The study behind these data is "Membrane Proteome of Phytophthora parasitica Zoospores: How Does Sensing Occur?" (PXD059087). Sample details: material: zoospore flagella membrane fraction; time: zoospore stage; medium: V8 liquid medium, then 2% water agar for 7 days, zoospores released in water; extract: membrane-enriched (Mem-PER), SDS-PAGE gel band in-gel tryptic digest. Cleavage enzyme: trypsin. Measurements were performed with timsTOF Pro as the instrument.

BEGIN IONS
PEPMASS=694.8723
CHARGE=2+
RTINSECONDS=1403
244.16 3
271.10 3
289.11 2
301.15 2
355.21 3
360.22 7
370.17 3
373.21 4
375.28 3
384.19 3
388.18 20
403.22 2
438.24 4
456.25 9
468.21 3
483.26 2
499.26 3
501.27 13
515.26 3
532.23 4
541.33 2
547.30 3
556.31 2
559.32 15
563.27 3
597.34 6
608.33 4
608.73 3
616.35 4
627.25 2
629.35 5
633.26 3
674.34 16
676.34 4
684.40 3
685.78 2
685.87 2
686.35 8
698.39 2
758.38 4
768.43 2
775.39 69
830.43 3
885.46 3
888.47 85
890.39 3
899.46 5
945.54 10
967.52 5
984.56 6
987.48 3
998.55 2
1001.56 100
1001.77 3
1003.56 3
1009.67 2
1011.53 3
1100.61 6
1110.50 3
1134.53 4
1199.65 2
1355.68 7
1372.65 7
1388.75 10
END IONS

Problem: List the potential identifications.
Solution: SSNVLLTDSVEPK
Assignment confidence: firm
Also possible: none

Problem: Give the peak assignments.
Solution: y2 at 244.16; b3-18 at 271.10; b3 at 289.11; internal SNV at 301.15; b4-18 at 370.17; y3 at 373.21; b4 at 388.18; b5-18 at 483.26; b5 at 501.27; y6 at 674.34; parent-18^2+ at 685.87; parent-17^2+ at 686.35; y7 at 775.39; b8 at 830.43; y8 at 888.47; b9-18 at 899.46; y9 at 1001.56; y10 at 1100.61